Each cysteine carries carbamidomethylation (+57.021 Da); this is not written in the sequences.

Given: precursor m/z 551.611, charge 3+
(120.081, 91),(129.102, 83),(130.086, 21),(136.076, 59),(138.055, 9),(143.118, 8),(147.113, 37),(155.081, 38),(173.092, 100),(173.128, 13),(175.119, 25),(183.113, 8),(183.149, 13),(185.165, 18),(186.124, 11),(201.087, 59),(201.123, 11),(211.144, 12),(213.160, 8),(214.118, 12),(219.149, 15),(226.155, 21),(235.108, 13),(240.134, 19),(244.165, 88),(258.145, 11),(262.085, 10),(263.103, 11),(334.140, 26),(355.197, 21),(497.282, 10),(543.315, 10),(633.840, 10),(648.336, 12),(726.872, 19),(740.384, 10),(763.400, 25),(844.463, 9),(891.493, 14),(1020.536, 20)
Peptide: AEADFVEKGYGIEPK (99%)
Mods: none
Calculated monoisotopic mass: 1651.8094 Da
Intensity explained: 76%
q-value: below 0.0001
Species: Aliivibrio salmonicida
Neutral mass: 1651.811 Da
Residues the ladder does not order: A1-E2, A3-D4, F5-V6, G9-Y10, G11-E13
Ions assigned: 173.092 is a(2); 120.081 is immonium F; 244.165 is y(2); 129.102 is y(1)-H2O; 201.087 is b(2); 136.076 is immonium Y; 147.113 is y(1); 334.140 is internal-ADF; 763.400 is y(7); 226.155 is y(2)-H2O; 130.086 is y(1)-NH3; 355.197 is y(3)-H2O; 1020.536 is y(9); 240.134 is internal-EK-H2O; 726.872 is y(13)²⁺; 891.493 is y(8); 235.108 is internal-DF-CO; 186.124 is internal-KG; 258.145 is internal-EK; 263.103 is internal-DF; 543.315 is y(5); 633.840 is y(11)²⁺

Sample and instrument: Sample source (organism): Aliivibrio salmonicida LFI1238. The digesting enzyme was trypsin. Instrument = Q Exactive; fragmentation = HCD.